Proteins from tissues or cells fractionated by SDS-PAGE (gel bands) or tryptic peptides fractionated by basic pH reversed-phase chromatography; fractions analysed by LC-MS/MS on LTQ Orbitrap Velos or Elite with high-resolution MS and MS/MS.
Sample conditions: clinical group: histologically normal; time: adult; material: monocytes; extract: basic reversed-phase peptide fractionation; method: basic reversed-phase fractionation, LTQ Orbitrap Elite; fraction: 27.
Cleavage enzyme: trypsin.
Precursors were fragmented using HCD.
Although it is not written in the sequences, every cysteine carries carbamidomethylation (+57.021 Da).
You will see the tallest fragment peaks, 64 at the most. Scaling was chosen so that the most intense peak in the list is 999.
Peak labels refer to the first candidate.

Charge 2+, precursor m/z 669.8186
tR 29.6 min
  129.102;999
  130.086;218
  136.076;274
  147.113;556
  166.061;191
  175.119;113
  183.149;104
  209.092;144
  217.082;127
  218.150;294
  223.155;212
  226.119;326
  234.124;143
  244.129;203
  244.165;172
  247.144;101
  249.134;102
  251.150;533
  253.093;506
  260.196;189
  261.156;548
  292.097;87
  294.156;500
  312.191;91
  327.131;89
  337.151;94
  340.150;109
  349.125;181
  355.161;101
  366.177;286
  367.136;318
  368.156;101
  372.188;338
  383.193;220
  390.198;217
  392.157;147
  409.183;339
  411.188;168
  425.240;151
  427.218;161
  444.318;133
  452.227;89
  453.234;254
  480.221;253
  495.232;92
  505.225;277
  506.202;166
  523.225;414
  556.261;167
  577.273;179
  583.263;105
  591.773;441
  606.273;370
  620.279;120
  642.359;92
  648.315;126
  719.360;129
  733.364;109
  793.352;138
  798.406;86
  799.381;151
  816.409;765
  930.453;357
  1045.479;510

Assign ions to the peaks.
147.113 (y1 +K); 261.156 (y2 +N); 390.198 (y3 +E); 505.225 (y4 +D); 606.273 (y5 +T); 719.360 (y6 +L); 816.409 (y7 +P); 930.453 (y8 +N); 1045.479 (y9 +D); 591.773 (y10++ +H); 294.156 (b2 +[+43.0058]-LH); 409.183 (b3 +D); 523.225 (b4 +N); 620.279 (b5 +P); 733.364 (b6 +L); 130.086 (y1-NH3); 244.129 (y2-NH3); 372.188 (y3-H2O); 798.406 (y7-H2O); 799.381 (y7-NH3); 583.263 (y10-NH3++); 506.202 (b4-NH3); 129.102 (a1); 495.232 (a4); 217.082 (internal TD); 253.093 (internal HD); 312.191 (internal PLT); 327.131 (internal DNP); 367.136 (internal HDN); 427.218 (internal PLTD); 556.261 (internal PLTDE)

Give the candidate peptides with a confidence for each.
[+43.0058]-LHDNPLTDENK (0.99)

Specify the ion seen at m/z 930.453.
m/z 930.453 = y8; the last 8 residues (NPLTDENK), charge 1+.

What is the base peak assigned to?
At m/z 129.102: a1, corresponding to the first residue (L), charge 1+, minus CO.

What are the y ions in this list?
y1, y2, y3, y4, y5, y6, y7, y8, y9 and y10.

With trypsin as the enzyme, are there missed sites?
Missed sites: 0.